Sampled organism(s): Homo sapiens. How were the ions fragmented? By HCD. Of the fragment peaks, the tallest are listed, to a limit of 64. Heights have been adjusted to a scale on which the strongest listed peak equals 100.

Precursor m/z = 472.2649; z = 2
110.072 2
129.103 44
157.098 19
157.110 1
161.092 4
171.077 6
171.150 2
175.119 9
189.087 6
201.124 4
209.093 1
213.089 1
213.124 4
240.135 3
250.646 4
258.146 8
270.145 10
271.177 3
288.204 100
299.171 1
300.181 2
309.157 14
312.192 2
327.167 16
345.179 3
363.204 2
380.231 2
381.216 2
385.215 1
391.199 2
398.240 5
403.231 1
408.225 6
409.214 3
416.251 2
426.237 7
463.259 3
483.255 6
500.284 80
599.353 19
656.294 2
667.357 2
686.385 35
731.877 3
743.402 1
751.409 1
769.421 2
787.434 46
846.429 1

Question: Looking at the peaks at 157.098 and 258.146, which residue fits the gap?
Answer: A gap of 101.048 fits threonine (T), residue mass 101.048.

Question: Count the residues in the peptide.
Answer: Residue count: 9.

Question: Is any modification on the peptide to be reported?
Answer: No reportable modification.

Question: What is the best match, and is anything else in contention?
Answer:
1) GVTSVPDIR	high, 99%

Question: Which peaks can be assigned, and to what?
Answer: a2+ at 129.103, b2+ at 157.098, y1-H2O+ at 157.110, internal TS-CO at 161.092, internal TS-H2O at 171.077, y1+ at 175.119, internal TS at 189.087, internal VT at 201.124, internal PD at 213.089, b3-H2O+ at 240.135, y4++ at 250.646, b3+ at 258.146, y2-NH3+ at 271.177, y2+ at 288.204, y5++ at 300.181, b4-H2O+ at 327.167, b4+ at 345.179, y3+ at 403.231, b5-H2O+ at 426.237, parent-H2O++ at 463.259, y4-NH3+ at 483.255, y4+ at 500.284, y5+ at 599.353, y6+ at 686.385, y7+ at 787.434

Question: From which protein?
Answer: Integrin-linked kinase-associated serine/threonine phosphatase 2C (ILKAP, Q9H0C8), residues 302 to 310.

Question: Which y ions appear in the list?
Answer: y1, y2, y3, y4, y5, y6 and y7.

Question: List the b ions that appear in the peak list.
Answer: b2, b3 and b4.